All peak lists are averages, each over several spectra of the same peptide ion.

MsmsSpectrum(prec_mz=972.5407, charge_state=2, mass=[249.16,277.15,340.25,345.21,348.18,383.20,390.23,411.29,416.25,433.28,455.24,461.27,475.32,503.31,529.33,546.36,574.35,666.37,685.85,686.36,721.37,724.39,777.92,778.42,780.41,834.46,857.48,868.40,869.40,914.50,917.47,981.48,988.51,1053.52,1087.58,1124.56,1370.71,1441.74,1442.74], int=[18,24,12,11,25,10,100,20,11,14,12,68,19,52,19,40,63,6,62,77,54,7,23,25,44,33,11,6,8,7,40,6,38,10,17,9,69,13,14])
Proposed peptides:
#1 YLLLAPWVAHGGYLAATK, probability 0.99
Mods: none | Molecular formula: C95H142N22O22 | Theoretical neutral mass: 1943.0669 Da | Backbone bonds with an ion: 11 of 17 | Stretches of unproven order: Y1-L2, P6-W7, A15-K18
Labelled peaks: a2 249.16 | b2 277.15 | int(LLL) 340.25 | int(YLA) 348.18 | int(PWV) 383.20 | b3 390.23 | int(LLLA) 411.29 | a4 475.32 | b4 503.31 | a5 546.36 | b5 574.35 | y6 666.37 | y13^2+ 685.85 | y13^2+ M+1 686.36 | b13^2+ 721.37 | b14^2+ 777.92 | b14^2+ M+1 778.42 | y8 780.41 | y16^2+ 834.46 | b7 857.48 | y9 917.47 | y10 988.51 | y11 1087.58 | y13 1370.71 | b13 1441.74 | b13 M+1 1442.74

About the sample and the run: Organism of origin: Zea mays. Which fragmentation method? CID.